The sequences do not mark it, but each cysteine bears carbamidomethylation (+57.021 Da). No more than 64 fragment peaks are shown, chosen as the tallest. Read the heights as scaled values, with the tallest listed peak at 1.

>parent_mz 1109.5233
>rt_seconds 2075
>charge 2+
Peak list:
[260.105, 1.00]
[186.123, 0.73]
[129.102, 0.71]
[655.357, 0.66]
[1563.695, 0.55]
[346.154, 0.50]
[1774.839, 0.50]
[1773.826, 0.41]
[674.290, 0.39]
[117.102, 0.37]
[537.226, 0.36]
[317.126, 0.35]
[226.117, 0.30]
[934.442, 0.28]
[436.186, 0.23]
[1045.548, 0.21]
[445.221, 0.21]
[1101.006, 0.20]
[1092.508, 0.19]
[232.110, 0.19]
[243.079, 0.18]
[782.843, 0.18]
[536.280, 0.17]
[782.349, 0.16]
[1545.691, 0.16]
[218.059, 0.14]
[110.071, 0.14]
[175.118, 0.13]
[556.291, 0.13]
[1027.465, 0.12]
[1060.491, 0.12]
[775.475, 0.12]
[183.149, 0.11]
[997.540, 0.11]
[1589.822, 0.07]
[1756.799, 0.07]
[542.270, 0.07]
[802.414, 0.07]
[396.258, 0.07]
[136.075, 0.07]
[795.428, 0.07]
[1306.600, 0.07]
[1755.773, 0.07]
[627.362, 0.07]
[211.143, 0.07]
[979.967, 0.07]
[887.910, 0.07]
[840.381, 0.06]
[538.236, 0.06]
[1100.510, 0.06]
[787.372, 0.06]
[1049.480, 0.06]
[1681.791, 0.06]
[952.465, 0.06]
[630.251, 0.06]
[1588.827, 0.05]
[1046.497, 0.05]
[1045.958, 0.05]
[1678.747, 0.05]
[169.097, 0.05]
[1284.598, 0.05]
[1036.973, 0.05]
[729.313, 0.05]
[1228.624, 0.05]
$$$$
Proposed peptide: VCGKPLPCGSLDFIHTCEK, 0.99
PTMs: only the fixed ones
Formula: C95H152N26O29S3
Theoretical neutral mass: 2217.0381 Da
Intensity explained: 73%
Protein: Transcriptional repressor NF-X1 (NFX1, Q12986)
Residues: 625-643
Organism: Homo sapiens
Peaks accounted for: imm. H 110.071, y1-H2O 129.102, internal-PL-CO 183.149, internal-GK 186.123, internal-PL 211.143, internal-CG 218.059, a2 232.110, b2 260.105, b3 317.126, internal-CGK 346.154, internal-GKPL 396.258, y3 436.186, b4 445.221, y4 537.226, b5 542.270, a6 627.362, internal-PCGSLD 630.251, b6 655.357, y5 674.290, y13^2 782.349, y6 787.372, y7 934.442, y17^2 979.967, b18-H2O^2 1027.465, y8 1049.480, precursor-H2O^2 1100.510, precursor-NH3^2 1101.006, b12 1284.598, y11 1306.600, y13-H2O 1545.691, y13 1563.695, b15 1681.791, y15-NH3 1756.799, y15 1773.826, y15 iso1 1774.839

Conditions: Sample: Homo sapiens. Sample details: run type: fraction series; strain: HCCLM3; material: cells; health: hepatocellular carcinoma; method: Q Exactive, data-dependent LC-MS/MS. Peptide fragmentation: HCD.